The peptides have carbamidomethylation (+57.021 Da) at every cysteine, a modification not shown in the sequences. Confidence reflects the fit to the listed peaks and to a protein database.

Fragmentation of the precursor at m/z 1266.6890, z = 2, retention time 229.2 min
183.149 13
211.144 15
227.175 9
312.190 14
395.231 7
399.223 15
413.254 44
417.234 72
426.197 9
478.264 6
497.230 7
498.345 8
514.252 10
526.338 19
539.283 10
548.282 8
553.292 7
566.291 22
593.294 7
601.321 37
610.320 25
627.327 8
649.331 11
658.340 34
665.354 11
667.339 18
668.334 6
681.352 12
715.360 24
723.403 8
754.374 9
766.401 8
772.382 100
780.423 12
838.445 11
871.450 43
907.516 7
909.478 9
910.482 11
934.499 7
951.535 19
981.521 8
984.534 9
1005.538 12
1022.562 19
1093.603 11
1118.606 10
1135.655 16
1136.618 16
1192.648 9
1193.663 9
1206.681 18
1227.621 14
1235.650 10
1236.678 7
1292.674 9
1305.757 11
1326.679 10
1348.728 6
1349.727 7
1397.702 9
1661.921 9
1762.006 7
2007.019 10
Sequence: ILWLPDNVALAVDQIVGGGPSPLTS (very high, 99%)
Modified residues: none; Theoretical neutral mass: 2531.3635 Da; Share of listed intensity explained: 66%; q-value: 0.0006; Specificity: one end was not made by the enzyme; Order not fixed by the main ion series: P5-V8, D13-Q14, P20-S21, P22-S25
Peak assignments: 417.234 -> y4 | 601.321 -> y6 | 658.340 -> y7 | 715.360 -> y8 | 772.382 -> y9 | 871.450 -> y10 | 984.534 -> y11 | 1227.621 -> y13 | 1326.679 -> y14 | 2007.019 -> y21 | 227.175 -> b2 | 413.254 -> b3 | 526.338 -> b4 | 951.535 -> b8 | 1022.562 -> b9 | 1135.655 -> b10 | 1206.681 -> b11 | 1305.757 -> b12 | 1661.921 -> b15 | 399.223 -> y4-H2O | 754.374 -> y9-H2O | 934.499 -> b8-NH3 | 1005.538 -> b9-NH3 | 498.345 -> a4 | 183.149 -> internal LP-CO | 211.144 -> internal LP | 312.190 -> internal PLT | 395.231 -> internal PSPL | 426.197 -> internal PDNV | 610.320 -> internal PDNVAL

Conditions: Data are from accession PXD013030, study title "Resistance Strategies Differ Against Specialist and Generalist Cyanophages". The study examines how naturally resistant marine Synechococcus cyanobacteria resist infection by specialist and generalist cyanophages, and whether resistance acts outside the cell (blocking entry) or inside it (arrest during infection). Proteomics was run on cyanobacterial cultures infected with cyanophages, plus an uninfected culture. Experimental condition: organism: Synechococcus; treatment: uninfected. Proteins were cut into peptides with trypsin. The measurements used Q Exactive as the mass spectrometer and HCD for fragmentation.